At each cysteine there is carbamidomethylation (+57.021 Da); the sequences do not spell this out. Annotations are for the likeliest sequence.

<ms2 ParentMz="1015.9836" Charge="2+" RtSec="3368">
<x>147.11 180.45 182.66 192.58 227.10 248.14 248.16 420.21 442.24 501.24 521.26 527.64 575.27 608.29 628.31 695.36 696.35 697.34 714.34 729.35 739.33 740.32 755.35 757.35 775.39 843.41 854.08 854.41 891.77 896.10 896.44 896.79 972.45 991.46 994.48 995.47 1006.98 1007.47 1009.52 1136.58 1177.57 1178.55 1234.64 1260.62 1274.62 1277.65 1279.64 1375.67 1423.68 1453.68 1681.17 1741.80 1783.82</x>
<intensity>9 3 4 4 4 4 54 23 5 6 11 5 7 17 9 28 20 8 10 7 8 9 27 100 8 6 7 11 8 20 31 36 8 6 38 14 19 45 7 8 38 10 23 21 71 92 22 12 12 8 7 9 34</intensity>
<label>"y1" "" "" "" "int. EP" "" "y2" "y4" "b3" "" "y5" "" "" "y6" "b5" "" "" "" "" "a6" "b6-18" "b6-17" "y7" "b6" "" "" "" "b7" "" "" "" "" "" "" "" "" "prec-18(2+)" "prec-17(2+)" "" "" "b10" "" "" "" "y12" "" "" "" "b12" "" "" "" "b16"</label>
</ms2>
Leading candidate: [Carbamyl]-IERGEEPPPEVFSTGDTK
P(correct): 0.99
Close rivals: none close
PTMs: carbamylation on the N-terminus | Chemical formula: C87H135N23O33 | Share of listed intensity explained: 51% | Bonds covered: 11 of 17 | Source protein: AT-rich interactive domain-containing protein 1B (ARID1B, Q8NFD5) | Order taken from the database: I1-R3, G4-E5, P8-E10, G15-D16

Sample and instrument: Species sampled: Homo sapiens. Enzyme: trypsin. Note that fragmentation was by HCD.